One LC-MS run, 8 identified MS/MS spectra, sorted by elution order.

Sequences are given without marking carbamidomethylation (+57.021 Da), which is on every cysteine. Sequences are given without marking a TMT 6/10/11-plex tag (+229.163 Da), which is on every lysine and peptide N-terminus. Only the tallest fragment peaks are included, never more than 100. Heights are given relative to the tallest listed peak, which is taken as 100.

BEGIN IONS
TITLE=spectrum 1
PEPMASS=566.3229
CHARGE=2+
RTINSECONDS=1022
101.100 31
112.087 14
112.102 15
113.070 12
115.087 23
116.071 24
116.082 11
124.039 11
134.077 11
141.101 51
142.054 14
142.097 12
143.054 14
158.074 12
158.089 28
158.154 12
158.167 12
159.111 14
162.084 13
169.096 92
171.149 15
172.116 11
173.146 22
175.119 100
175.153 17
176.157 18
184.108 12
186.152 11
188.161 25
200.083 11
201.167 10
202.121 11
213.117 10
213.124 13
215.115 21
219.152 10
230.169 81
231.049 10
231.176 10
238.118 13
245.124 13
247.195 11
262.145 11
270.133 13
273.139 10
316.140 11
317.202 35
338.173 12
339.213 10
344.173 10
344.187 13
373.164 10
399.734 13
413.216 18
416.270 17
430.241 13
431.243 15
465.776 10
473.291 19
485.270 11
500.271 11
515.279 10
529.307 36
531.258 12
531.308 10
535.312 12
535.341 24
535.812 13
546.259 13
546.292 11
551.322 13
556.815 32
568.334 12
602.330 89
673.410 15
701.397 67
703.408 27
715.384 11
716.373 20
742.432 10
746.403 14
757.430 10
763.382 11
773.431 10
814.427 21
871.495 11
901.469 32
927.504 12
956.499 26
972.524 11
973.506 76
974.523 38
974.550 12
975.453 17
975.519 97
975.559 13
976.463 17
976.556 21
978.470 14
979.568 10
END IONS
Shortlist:
- SVGEVPASR picked at isotope +1 (prob. 98%)
Fragment ions: [(175.119, "y1"), (602.330, "b4"), (230.169, "cleaved tag"), (701.397, "b5"), (529.307, "y5"), (317.202, "b1"), (556.815, "p-H2O^2"), (814.427, "y8"), (473.291, "b3"), (413.216, "y4-NH3"), (416.270, "b2"), (673.410, "a5"), (112.087, "imm(R-NH3)"), (430.241, "y4"), (245.124, "y2-NH3"), (715.384, "y7")]

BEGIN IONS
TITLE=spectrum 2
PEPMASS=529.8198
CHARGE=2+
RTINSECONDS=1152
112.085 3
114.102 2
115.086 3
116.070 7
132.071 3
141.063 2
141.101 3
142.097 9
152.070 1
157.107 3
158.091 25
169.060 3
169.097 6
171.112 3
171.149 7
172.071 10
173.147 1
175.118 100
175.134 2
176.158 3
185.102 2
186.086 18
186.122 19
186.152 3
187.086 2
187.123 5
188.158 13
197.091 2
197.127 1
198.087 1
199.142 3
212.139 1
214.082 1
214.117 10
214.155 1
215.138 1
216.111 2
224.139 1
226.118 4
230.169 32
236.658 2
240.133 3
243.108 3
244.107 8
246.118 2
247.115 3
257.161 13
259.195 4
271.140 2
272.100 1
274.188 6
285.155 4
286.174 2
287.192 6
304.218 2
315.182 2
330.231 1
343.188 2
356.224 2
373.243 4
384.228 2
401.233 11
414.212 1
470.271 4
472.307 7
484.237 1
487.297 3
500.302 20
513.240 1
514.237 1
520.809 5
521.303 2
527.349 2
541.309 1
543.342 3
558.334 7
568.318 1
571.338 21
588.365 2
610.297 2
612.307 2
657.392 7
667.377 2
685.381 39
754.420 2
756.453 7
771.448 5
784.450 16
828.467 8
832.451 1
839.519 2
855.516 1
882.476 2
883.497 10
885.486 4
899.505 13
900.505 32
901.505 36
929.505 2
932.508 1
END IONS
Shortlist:
- GNVANVVR picked at isotope +1 (prob. 99%)
Fragment ions: [(175.118, "y1"), (685.381, "b5"), (230.169, "cleaved tag"), (158.091, "y1-NH3"), (571.338, "b4"), (500.302, "b3"), (186.122, "int. NV-CO"), (186.086, "int. AN"), (784.450, "b6"), (257.161, "y2-NH3"), (401.233, "b2"), (214.117, "int. NV"), (472.307, "a3"), (756.453, "a6"), (558.334, "y5"), (171.149, "int. VV-CO"), (287.192, "b1"), (274.188, "y2"), (771.448, "y7"), (187.123, "int. NV-CO M+1"), (520.809, "p-NH3^2"), (373.243, "a2"), (285.155, "int. NVA"), (259.195, "a1"), (470.271, "y4-NH3"), (157.107, "y1-H2O"), (171.112, "int. VA"), (112.085, "imm(R-NH3)"), (199.142, "int. VV"), (487.297, "y4"), (543.342, "a4"), (667.377, "b5-H2O"), (356.224, "y3-NH3"), (754.420, "y7-NH3"), (541.309, "y5-NH3")]

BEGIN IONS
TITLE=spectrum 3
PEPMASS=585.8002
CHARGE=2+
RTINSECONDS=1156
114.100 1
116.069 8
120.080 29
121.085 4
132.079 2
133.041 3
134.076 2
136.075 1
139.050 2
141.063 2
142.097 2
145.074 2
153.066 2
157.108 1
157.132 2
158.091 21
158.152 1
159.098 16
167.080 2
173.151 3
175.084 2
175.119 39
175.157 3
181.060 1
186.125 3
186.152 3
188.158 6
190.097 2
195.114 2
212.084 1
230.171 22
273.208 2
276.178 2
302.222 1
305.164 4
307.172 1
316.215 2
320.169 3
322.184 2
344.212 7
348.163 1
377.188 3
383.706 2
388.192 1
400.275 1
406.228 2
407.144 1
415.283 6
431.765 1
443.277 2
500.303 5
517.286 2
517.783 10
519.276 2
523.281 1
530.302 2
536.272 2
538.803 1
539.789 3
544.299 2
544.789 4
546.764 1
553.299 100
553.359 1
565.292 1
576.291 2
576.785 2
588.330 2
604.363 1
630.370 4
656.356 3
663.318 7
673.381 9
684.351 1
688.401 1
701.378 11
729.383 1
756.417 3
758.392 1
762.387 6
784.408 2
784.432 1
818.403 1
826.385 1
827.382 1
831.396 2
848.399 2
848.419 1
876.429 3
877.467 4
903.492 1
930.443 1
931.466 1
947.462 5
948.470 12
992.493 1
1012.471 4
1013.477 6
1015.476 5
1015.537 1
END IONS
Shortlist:
- NVGSNM[Oxidation]FR picked at isotope +1 (prob. 99%)
Fragment ions: [(553.299, "p-CH4SO^2"), (175.119, "y1"), (120.080, "imm(F)"), (230.171, "cleaved tag"), (158.091, "y1-NH3"), (701.378, "b5"), (673.381, "a5"), (344.212, "b1"), (663.318, "y6-CH4SO"), (415.283, "a2"), (762.387, "y7-CH4SO"), (500.303, "b3"), (305.164, "y2-NH3"), (121.085, "imm(F) M+1"), (784.408, "b6-CH4SO"), (576.785, "p-NH3^2"), (443.277, "b2"), (322.184, "y2"), (576.291, "p-H2O^2"), (316.215, "a1"), (831.396, "b6-NH3"), (684.351, "b5-NH3"), (827.382, "y7 M+1"), (826.385, "y7"), (848.419, "b6"), (157.108, "y1-H2O")]

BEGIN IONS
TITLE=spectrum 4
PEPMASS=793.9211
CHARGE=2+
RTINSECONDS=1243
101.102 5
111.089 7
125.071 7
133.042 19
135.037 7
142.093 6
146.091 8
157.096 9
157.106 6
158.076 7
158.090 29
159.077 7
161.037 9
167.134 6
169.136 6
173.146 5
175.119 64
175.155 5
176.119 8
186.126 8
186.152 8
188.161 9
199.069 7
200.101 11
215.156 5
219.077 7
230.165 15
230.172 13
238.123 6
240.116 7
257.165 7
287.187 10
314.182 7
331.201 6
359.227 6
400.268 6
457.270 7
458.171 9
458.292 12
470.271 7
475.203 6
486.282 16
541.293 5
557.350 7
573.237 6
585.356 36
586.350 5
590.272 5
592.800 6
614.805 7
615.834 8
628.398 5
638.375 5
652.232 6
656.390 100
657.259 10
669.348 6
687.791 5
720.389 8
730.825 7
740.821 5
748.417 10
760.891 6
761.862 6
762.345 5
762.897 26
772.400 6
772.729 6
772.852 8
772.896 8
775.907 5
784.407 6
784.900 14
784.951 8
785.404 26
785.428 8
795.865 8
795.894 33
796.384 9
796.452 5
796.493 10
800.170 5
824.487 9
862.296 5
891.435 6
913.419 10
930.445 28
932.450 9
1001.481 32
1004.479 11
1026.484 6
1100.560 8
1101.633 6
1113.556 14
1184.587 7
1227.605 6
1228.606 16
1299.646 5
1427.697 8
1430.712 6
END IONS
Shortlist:
- GAQVAPACEAAGVR picked at isotope +1 (prob. 99%)
Fragment ions: [(656.390, "b5"), (175.119, "y1"), (585.356, "b4"), (1001.481, "y10"), (158.090, "y1-NH3"), (930.445, "y9"), (785.404, "p-NH3^2 M+1"), (133.042, "imm(C(cam))"), (486.282, "b3"), (1228.606, "y12"), (784.900, "p-NH3^2"), (1113.556, "b9"), (230.172, "cleaved tag"), (458.292, "a3"), (200.101, "int. AQ"), (913.419, "y9-NH3"), (287.187, "b1"), (458.171, "int. PACE"), (157.096, "int. GV"), (824.487, "b7"), (1100.560, "y11"), (614.805, "y12^2"), (257.165, "y2-NH3"), (1184.587, "b10"), (314.182, "y3-NH3"), (784.407, "p-H2O^2"), (628.398, "a5"), (638.375, "b5-H2O"), (1299.646, "y13"), (762.345, "y7")]

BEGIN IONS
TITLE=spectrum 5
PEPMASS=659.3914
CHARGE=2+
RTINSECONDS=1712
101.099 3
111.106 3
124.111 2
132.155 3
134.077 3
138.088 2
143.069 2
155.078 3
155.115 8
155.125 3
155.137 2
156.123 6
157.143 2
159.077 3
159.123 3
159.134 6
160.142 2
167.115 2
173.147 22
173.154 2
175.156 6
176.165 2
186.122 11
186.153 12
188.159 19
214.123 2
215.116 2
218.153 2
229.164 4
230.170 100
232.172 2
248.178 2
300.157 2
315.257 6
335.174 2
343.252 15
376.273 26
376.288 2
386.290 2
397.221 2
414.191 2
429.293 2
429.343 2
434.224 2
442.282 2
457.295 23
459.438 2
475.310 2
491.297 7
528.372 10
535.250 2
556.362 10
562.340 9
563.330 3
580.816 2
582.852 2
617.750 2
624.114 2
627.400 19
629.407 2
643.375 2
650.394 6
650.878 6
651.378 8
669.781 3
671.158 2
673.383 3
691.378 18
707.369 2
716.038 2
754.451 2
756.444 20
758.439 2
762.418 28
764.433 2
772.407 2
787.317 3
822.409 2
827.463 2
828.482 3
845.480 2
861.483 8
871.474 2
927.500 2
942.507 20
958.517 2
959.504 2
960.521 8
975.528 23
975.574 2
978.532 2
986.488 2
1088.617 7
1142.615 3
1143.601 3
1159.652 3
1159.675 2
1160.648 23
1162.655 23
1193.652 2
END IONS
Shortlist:
- LNVAAEDK (prob. 90%)
- LNVAEADK (prob. 10%)
Two adjacent residues could be the other way round.
Fragment ions (first sequence): [(230.170, "cleaved tag"), (762.418, "y5"), (376.273, "y1"), (457.295, "b2"), (975.528, "y7"), (942.507, "b7"), (627.400, "b4"), (691.378, "y4"), (343.252, "b1"), (556.362, "b3"), (528.372, "a3"), (861.483, "y6"), (651.378, "p-NH3^2 M+1"), (491.297, "y2"), (315.257, "a1"), (650.878, "p-NH3^2")]

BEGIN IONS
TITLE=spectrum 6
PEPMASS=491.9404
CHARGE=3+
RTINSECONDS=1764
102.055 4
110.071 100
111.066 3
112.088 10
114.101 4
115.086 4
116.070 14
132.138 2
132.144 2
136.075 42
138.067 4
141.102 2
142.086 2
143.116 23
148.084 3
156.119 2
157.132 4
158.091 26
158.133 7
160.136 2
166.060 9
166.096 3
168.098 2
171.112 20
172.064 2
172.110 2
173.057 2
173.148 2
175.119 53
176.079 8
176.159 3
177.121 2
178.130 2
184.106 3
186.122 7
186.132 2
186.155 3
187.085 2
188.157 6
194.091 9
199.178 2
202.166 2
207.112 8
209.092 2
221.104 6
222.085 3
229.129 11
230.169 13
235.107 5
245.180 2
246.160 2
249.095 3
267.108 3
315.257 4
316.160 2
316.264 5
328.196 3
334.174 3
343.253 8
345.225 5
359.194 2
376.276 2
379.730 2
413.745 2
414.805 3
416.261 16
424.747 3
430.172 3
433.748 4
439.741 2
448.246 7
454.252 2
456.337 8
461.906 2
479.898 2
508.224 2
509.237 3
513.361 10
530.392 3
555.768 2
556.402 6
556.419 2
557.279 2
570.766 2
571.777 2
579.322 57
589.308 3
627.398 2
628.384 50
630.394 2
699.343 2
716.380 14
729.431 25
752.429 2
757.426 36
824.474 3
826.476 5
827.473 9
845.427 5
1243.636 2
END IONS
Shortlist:
- ILGDEHYAVAR picked at isotope +1 (prob. 99%)
Fragment ions: [(110.071, "imm(H)"), (579.322, "y5"), (175.119, "y1"), (628.384, "b4"), (136.075, "imm(Y)"), (757.426, "b5"), (158.091, "y1-NH3"), (729.431, "a5"), (143.116, "int. LG-CO"), (171.112, "int. LG"), (416.261, "y4"), (716.380, "y6"), (230.169, "cleaved tag"), (229.129, "y2-NH3"), (513.361, "b3"), (343.253, "b1"), (207.112, "int. YA-CO"), (456.337, "b2"), (845.427, "y7"), (345.225, "y3"), (235.107, "int. YA"), (315.257, "a1"), (102.055, "imm(E)"), (249.095, "int. EH-H2O"), (267.108, "int. EH"), (430.172, "int. EHY"), (334.174, "int. YAV"), (328.196, "y3-NH3"), (509.237, "y9^2"), (246.160, "y2"), (173.057, "int. GD")]

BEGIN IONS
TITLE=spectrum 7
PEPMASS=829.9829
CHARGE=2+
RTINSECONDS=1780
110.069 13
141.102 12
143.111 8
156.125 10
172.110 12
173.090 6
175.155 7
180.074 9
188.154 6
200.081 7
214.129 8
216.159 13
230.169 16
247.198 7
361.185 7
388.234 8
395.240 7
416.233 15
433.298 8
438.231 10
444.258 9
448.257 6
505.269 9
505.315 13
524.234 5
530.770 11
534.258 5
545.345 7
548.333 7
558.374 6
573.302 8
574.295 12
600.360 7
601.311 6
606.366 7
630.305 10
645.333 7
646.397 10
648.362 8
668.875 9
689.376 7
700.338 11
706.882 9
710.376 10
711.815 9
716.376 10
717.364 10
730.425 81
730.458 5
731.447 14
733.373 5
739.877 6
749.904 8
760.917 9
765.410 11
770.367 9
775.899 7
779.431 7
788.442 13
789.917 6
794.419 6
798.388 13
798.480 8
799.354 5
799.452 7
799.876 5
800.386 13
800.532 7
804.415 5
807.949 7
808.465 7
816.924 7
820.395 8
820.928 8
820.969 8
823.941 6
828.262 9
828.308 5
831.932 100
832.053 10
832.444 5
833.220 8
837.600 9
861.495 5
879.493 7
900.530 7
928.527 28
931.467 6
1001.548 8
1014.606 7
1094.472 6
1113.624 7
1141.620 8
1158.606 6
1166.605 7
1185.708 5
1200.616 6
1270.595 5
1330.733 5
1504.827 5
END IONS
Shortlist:
- DAGTAALVPEQK picked at isotope +1 (prob. 95%)
Fragment ions: [(730.425, "y4"), (928.527, "b8"), (230.169, "cleaved tag"), (416.233, "b2"), (574.295, "b4"), (716.376, "b6"), (820.969, "p-NH3^2"), (388.234, "a2"), (900.530, "a8"), (645.333, "b5"), (1185.708, "y9")]

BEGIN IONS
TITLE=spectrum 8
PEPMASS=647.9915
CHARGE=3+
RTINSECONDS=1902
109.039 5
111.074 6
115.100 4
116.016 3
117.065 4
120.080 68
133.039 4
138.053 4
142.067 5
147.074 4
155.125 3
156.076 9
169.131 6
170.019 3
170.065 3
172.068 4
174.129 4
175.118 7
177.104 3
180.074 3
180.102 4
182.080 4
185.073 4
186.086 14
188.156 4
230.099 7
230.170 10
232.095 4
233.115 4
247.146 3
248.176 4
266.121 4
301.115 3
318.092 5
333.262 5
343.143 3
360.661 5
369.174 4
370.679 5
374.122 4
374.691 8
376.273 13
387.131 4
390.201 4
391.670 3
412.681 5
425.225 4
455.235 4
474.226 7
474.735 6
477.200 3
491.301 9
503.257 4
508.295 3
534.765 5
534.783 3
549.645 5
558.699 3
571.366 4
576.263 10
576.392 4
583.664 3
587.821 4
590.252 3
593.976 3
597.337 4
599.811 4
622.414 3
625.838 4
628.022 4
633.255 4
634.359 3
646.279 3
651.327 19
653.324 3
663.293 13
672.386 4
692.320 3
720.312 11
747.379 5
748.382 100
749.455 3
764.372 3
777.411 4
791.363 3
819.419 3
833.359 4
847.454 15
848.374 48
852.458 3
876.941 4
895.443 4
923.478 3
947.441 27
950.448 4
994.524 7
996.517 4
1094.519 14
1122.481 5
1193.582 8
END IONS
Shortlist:
- CEGSGQVFVPCDK picked at isotope +1 (prob. 99%)
Fragment ions: [(748.382, "y4"), (120.080, "imm(F)"), (848.374, "b6"), (947.441, "b7"), (651.327, "y3"), (847.454, "y5"), (186.086, "int. GQ"), (1094.519, "b8"), (663.293, "b4"), (376.273, "y1"), (720.312, "b5"), (230.170, "cleaved tag"), (576.263, "b3"), (491.301, "y2"), (374.691, "y4^2"), (1193.582, "b9"), (994.524, "y6"), (390.201, "b1"), (247.146, "int. VF"), (692.320, "a5")]

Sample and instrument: The study profiles the proteins of extracellular vesicles isolated from the culture medium of the microalga Haematococcus pluvialis at three growth stages (green vegetative motile, green nonmotile, red nonmotile cyst), grown under high light and sodium acetate stress. Two biological replicates per stage were TMT-labelled, pooled, and fractionated by HPLC before LC-MS/MS. The sample: organism: Haematococcus pluvialis; material: extracellular vesicles from culture medium; treatment: high light (350 µmol/m2/s) and sodium acetate (45 mM) stress; extract: exosome protein extraction kit, tryptic peptides; method: TMT labelling, HPLC fractionation, LC-MS/MS. Proteolysis was carried out with trypsin.